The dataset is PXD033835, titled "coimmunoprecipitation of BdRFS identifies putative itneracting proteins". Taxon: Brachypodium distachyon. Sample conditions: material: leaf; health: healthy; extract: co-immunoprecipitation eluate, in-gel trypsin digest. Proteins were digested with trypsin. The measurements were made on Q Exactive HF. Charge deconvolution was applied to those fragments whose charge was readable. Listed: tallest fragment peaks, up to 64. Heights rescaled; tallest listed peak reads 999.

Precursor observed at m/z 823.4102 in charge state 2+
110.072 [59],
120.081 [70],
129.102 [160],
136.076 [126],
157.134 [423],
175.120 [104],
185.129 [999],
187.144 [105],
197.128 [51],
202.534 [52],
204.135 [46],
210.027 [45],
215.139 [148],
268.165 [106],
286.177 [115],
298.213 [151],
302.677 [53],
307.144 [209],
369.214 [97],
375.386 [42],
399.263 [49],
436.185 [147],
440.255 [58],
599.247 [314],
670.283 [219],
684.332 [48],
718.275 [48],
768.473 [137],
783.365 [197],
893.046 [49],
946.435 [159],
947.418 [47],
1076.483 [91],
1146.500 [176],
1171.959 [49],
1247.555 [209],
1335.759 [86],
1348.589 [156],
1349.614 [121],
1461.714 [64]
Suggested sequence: IALTTAEYLAYECGK
How sure: 99%
Alternatives: -
PTMs: none
Chemical formula: C74H116N16O24S
Calculated mass: 1644.8069 Da
Matched intensity: 77%
Backbone bonds with an ion: 11 of 14
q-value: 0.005
Residues the ladder does not order: I1-A2, A6-E7, G14-K15
Ion assignments: 129.102 y1-H2O+ | 136.076 imm(Y) | 157.134 a2+ | 185.129 b2+ | 187.144 internal LT-CO | 197.128 internal LT-H2O | 204.135 y2+ | 215.139 internal LT | 268.165 internal ALT-H2O | 286.177 internal ALT | 298.213 b3+ | 307.144 y3+ | 399.263 b4+ | 436.185 y4+ | 599.247 y5+ | 670.283 y6+ | 783.365 y7+ | 946.435 y8+ | 1146.500 y10+ | 1247.555 y11+ | 1348.589 y12+ | 1461.714 y13+